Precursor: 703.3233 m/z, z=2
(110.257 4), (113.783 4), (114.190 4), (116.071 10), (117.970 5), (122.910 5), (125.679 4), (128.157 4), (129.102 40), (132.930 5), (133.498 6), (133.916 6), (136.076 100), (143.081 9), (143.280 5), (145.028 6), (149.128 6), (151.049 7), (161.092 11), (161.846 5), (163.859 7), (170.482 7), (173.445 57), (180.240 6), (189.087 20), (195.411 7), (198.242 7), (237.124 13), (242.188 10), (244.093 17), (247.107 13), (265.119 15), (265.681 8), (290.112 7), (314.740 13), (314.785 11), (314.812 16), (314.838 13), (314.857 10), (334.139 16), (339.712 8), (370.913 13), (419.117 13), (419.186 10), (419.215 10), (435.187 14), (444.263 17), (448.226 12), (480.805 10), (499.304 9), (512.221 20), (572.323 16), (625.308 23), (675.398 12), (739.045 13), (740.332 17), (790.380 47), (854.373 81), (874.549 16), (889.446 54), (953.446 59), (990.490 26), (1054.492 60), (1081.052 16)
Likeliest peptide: STYTVNDLSMM[+15.9949]K (confidence 50%); alternatively STYTVNDLSM[+15.9949]MK (confidence 45%)
Protein's organism: Homo sapiens | Measured neutral mass: 1404.632 Da
Peaks accounted for (first sequence): Imm-Y (136.08), y7 (854.37), y9 (1054.49), y8 (953.45), y8-CH4SO (889.45), y7-CH4SO (790.38), y1-H2O (129.10), y9-CH4SO (990.49), y5 (625.31), y4 (512.22), b2 (189.09), y6 (740.33), b3-H2O (334.14), b4-H2O (435.19), y4-CH4SO (448.23), a2 (161.09)

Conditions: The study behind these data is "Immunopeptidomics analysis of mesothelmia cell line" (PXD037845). Species: Homo sapiens. Was there a digestion step? No, the peptides were measured without protease treatment. The mass spectrometer used for acquisition was Orbitrap Fusion.